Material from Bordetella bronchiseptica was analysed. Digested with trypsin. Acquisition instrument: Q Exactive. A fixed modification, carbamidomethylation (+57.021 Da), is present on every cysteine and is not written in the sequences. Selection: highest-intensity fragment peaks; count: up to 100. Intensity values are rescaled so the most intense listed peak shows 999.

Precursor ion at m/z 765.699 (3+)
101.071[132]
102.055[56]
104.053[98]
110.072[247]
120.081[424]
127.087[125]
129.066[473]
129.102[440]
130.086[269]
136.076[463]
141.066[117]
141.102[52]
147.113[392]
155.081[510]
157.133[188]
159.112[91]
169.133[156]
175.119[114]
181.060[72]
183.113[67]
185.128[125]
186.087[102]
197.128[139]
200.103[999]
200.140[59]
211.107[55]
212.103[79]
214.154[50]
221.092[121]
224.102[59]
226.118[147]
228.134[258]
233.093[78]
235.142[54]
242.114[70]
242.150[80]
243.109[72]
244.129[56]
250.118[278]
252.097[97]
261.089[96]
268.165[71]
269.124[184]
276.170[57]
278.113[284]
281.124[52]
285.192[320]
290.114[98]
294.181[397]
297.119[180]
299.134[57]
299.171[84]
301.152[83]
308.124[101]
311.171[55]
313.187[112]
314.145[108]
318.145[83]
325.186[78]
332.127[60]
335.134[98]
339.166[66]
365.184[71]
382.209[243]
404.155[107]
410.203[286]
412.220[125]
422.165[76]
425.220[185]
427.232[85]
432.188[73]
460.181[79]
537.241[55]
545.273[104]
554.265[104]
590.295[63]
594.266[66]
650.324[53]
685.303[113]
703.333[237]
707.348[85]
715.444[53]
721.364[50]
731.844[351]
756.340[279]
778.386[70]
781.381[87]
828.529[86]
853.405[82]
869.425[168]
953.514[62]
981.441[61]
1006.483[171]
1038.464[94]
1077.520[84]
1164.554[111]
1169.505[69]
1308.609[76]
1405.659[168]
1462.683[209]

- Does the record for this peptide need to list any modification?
  No.

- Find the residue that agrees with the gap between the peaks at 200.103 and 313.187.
  The gap is 113.084, which matches leucine or isoleucine (L/I), residue mass 113.084.

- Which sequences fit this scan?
  AGALNYGSVGPGSSAHLAMEMFK
Match confidence: near certain

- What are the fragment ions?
  147.113: y1
294.181: y2
425.220: y3
554.265: y4
685.303: y5
756.340: y6
869.425: y7
1006.483: y8
1077.520: y9
1164.554: y10
1308.609: y12
1405.659: y13
703.333: y13 2+
1462.683: y14
731.844: y14 2+
781.381: y15 2+
853.405: y17 2+
129.066: b2
200.103: b3
313.187: b4
427.232: b5
590.295: b6
129.102: y1-H2O
130.086: y1-NH3
276.170: y2-H2O
537.241: y4-NH3
269.124: y4-NH3 2+
410.203: b5-NH3
101.071: a2
285.192: a4
127.087: internal-GP-CO
155.081: internal-GP
157.133: internal-AL-CO
185.128: internal-AL
200.140: internal-LN-CO
212.103: internal-GPG
221.092: internal-YG
224.102: internal-PGS-H2O
226.118: internal-GSV-H2O
228.134: internal-LN
242.114: internal-PGS
242.150: internal-GAL
244.129: internal-GSV
250.118: internal-NY-CO
261.089: internal-ME
278.113: internal-NY
290.114: internal-YGS-H2O
299.134: internal-GPGS
299.171: internal-ALN
301.152: internal-GSVG
308.124: internal-YGS
311.171: internal-VGPG
332.127: internal-AME
335.134: internal-NYG
422.165: internal-NYGS
102.055: Imm-E
104.053: Imm-M
110.072: Imm-H
120.081: Imm-F
136.076: Imm-Y